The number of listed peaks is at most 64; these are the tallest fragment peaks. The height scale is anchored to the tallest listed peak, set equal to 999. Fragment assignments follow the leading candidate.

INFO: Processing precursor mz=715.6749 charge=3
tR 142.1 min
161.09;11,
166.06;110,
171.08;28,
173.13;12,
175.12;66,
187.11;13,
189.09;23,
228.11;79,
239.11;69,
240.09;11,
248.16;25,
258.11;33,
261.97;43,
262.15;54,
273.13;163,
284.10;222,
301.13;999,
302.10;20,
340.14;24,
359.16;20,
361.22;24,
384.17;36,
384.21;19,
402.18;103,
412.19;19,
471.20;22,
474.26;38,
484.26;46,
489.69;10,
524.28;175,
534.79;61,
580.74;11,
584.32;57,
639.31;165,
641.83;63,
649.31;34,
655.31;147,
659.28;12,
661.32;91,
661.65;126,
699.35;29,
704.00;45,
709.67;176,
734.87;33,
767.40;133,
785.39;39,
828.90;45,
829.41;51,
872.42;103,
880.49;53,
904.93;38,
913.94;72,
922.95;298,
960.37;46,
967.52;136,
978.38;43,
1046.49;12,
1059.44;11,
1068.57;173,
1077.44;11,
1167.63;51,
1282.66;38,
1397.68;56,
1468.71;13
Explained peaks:
ion	m/z
y1 +R	175.12
y2 +S	262.15
y3 +V	361.22
y4 +Y	524.28
y5 +D	639.31
y6 +K	767.40
y6++	384.21
y7 +L	880.49
y8 +S	967.52
y8++	484.26
y9 +T	1068.57
y9++	534.79
y10 +V	1167.63
y10++	584.32
y11 +D	1282.66
y11++	641.83
y12 +D	1397.68
y12++	699.35
y13++ +A	734.87
y14++ +T	785.39
y15++ +S	828.90
y16++ +S	872.42
y17++ +T	922.95
y18+++ +H	661.32
b2 +YH	301.13
b3 +T	402.18
b9	978.38
b9++	489.69
b10 +V	1077.44
y17-H2O++	913.94
b3-H2O	384.17
b4-H2O	471.20
b6-H2O	659.28
b9-H2O	960.37
b10-H2O	1059.44
b11-H2O++	580.74
a2	273.13
p-H2O+++	709.67
internal-TS-CO	161.09
internal-TS-H2O	171.08
internal-VS	187.11
internal-TS	189.09
internal-HT	239.11
internal-ADD	302.10
y18+++ M+1	661.65
Best hit: YHTSSTADDVTSLKDYVSR (99%)
Mods: none; Formula: C91H141N25O35; Mass error: +0.3 ppm; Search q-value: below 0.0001; Protein: Hsp90 (TRIADDRAFT_57068, B3S0J1); Measured neutral mass: 2144.003 Da

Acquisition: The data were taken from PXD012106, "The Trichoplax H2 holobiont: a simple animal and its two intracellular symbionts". The sample analysed here came from Trichoplax sp. H2. Recorded for this sample: material: whole animals. The protein sample was treated with trypsin for digestion. Mass spectrometer Q Exactive, fragmentation HCD.